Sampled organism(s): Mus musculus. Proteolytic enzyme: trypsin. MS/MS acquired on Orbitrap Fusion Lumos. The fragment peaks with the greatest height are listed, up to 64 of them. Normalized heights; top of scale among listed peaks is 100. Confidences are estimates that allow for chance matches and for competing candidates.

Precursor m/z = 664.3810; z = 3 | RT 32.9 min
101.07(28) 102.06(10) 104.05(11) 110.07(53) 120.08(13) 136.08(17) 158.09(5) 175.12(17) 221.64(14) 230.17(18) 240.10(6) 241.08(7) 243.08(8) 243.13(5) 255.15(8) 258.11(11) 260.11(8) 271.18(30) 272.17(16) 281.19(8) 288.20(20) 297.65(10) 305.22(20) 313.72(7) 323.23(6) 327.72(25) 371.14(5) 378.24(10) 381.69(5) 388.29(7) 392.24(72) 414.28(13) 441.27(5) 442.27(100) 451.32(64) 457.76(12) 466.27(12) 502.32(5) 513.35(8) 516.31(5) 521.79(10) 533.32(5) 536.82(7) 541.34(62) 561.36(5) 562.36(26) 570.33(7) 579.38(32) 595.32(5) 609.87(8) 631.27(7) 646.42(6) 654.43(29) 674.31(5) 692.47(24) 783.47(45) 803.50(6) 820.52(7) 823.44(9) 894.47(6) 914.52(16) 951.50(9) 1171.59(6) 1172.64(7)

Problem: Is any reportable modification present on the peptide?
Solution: Yes, this peptide carries a TMTpro tag on the N-terminus and a TMTpro tag on K11.

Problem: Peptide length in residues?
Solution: The peptide is 11 residues long.

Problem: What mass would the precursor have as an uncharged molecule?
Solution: In daltons, 1990.121, from (m/z − 1.00728) × 3.

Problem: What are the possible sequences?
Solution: [TMTpro]-HVLEMQEQLQK[TMTpro] [99%]

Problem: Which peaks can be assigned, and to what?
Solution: 101.07 (imm Q); 102.06 (imm E); 104.05 (imm M); 110.07 (imm H); 221.64 (b(1)^2); 240.10 (internal-QE-H2O); 243.13 (internal-LE); 258.11 (internal-QE); 260.11 (internal-MQ); 271.18 (b(2)^2); 305.22 (tag ion); 327.72 (b(3)^2); 392.24 (b(4)^2); 414.28 (a(1)); 442.27 (b(1)); 451.32 (y(1)); 457.76 (b(5)^2); 513.35 (a(2)); 521.79 (b(6)^2); 541.34 (b(2)); 562.36 (y(2)-NH3); 579.38 (y(2)); 654.43 (b(3)); 692.47 (y(3)); 783.47 (b(4)); 803.50 (y(4)-NH3); 820.52 (y(4)); 914.52 (b(5))

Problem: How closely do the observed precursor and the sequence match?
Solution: The expected m/z is 664.3795, making the error +2.3 ppm.

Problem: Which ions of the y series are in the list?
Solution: y1, y2, y3 and y4.

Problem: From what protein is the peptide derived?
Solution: V-type proton ATPase 116 kDa subunit a 2 (Atp6v0a2, P15920), residues 93 to 103.

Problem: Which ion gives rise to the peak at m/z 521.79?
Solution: m/z 521.79 is due to b(6)^2, that is, the first 6 residues (HVLEMQ), charge 2+.